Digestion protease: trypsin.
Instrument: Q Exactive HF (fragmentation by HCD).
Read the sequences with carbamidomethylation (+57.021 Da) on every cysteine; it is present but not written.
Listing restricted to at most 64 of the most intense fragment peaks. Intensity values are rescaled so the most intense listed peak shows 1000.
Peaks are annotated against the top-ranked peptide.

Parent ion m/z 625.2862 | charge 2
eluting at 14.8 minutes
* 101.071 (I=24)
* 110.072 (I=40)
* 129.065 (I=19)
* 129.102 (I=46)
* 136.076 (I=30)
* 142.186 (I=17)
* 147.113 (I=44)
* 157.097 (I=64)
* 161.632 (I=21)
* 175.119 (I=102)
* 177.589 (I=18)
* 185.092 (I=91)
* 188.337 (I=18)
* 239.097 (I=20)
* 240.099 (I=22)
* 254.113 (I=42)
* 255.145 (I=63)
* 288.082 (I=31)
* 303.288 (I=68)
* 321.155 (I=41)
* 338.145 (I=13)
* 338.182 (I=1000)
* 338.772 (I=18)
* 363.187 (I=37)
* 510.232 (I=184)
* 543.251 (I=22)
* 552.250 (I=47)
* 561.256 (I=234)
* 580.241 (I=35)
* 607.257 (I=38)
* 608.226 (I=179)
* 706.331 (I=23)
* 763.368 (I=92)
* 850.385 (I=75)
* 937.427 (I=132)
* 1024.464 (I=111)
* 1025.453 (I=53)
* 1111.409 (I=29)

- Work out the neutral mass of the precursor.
  In daltons, 1248.558, from (m/z − 1.00728) × 2.

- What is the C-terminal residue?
  Lysine, written K.

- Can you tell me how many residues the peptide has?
  The peptide is 15 residues long.

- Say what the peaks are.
  561.256 (y13++); 937.427 (y11); 1024.464 (y12); 763.368 (y9); 850.385 (y10); 552.250 (y13-H2O++); 129.102 (y1-H2O); 147.113 (y1); 101.071 (a2); 706.331 (y8); 129.065 (b2)

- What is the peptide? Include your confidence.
  GAPSSSGGSSSSGPK
Confidence: 99%

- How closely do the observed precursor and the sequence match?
  The mass error is -0.3 ppm, as the calculated m/z is 625.2864.

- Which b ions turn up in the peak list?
  b2.

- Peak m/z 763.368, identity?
  m/z 763.368 is assigned as y9, that is, the last 9 residues (GGSSSSGPK), charge 1+.